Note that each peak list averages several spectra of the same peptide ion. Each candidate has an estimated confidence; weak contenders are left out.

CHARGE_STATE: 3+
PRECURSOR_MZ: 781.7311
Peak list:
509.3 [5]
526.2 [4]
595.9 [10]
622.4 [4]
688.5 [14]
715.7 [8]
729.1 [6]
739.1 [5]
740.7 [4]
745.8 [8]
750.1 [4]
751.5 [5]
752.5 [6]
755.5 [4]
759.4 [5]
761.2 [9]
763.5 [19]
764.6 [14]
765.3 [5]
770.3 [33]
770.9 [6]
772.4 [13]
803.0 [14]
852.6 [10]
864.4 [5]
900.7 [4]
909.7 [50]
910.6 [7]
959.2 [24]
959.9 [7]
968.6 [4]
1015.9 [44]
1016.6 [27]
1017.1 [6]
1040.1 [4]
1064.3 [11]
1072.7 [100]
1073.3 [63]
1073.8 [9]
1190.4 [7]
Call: AQLNVNVNDGKPNDIELSSTSK (prob. 99%)
Modified residues: none; Monoisotopic mass: 2342.1714 Da; Explained intensity: 51%; Cleavages seen: 10 of 21; From protein: Uncharacterized protein C29B5.04c (SPBC29B5.04c, Q9HGP1); Residues: 107-128; Order not shown by the fragments: A1-Q2, N6-V7, G10-K11, P12-D14, E16-K22
Assigned peaks: 526.2 b5; 595.9 y11++; 688.5 y13++; 745.8 y14++; 751.5 y7; 803.0 y15++; 852.6 y16++ or b16-H2O++; 864.4 y8; 909.7 y17++; 959.2 y18++; 968.6 b9; 1015.9 y19++; 1072.7 y20++; 1190.4 y11

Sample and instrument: Sample from Schizosaccharomyces pombe. The peptide ions were fragmented by CID. Fragments were measured at unit resolution, so match them within 0.5 m/z.